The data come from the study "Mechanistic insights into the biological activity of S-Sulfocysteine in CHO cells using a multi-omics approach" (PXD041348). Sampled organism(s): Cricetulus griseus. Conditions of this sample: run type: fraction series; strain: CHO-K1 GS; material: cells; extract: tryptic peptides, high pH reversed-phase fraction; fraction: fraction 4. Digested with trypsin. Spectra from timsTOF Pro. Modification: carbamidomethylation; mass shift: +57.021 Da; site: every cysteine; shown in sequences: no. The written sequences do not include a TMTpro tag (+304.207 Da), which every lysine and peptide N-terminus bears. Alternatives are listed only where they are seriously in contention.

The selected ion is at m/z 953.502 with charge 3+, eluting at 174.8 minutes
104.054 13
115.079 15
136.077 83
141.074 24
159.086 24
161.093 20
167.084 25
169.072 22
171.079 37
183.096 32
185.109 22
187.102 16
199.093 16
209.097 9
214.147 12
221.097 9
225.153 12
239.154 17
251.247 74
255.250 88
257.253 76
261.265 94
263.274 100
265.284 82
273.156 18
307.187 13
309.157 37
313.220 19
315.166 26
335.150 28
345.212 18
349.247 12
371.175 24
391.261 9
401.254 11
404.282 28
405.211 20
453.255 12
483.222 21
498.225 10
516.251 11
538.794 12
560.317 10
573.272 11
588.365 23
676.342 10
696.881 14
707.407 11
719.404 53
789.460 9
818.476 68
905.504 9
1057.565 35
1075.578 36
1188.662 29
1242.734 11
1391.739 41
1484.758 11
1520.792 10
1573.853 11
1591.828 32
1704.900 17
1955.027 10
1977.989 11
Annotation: [(104.054, "Imm-M"), (136.077, "Imm-Y"), (161.093, "y2"), (315.166, "SLN internal"), (404.282, "b1"), (405.211, "LQY internal"), (588.365, "b3"), (719.404, "b4"), (818.476, "b5"), (905.504, "b6"), (1075.578, "b8-18"), (1188.662, "b9-18"), (1391.739, "b11"), (1520.792, "b12"), (1591.828, "b13"), (1704.900, "b14")]
Sequence: VPSMVSTSLNAEALQYLQGYLQAA (fairly confident)
Modifications: only the fixed ones; Elemental formula: C121[13C]7H205N29[15N]2O40S; Share of listed intensity explained: 29%; Cleavages seen: 10 of 23; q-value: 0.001; Protein's organism: Cricetulus griseus; Specificity: one end was not made by the enzyme